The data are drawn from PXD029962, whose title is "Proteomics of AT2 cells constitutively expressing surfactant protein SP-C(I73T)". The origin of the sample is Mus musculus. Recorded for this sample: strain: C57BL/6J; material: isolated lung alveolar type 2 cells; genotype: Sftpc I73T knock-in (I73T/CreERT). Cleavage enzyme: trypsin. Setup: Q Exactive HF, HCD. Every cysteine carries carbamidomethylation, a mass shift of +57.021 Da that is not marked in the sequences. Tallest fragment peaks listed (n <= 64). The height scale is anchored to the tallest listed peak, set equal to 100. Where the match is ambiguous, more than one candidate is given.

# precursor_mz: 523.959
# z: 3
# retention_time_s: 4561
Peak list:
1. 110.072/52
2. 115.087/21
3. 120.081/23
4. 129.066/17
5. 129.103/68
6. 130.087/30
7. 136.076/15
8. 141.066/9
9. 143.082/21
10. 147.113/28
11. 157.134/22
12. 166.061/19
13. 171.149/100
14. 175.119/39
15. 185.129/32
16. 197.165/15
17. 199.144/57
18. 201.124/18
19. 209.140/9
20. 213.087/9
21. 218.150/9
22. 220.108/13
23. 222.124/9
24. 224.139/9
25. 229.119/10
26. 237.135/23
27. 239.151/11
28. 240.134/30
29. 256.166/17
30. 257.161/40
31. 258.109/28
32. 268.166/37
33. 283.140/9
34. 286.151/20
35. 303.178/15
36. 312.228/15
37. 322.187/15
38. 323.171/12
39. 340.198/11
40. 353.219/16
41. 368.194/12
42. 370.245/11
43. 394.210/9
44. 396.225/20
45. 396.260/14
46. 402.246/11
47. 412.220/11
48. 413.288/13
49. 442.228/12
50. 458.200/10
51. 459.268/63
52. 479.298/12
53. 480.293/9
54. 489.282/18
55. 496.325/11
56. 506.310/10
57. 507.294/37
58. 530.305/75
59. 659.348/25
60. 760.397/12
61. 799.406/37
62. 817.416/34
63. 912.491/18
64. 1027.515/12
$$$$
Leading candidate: VVLAAADLGTEAGVQR
Estimated confidence: 0.99
Modifications: none
Intensity explained: 40%
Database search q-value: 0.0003
Measured neutral mass: 1568.855 Da
Matched peaks: a2+ (171.149), y1+ (175.119), b2+ (199.144), int. LAA (256.166), int. AAD (258.109), y2-NH3+ (286.151), y2+ (303.178), b3+ (312.228), y3+ (402.246), y4+ (459.268), y5+ (530.305), y6+ (659.348), y7+ (760.397), y8-H2O+ (799.406), y8+ (817.416), y9-H2O+ (912.491), y10-H2O+ (1027.515)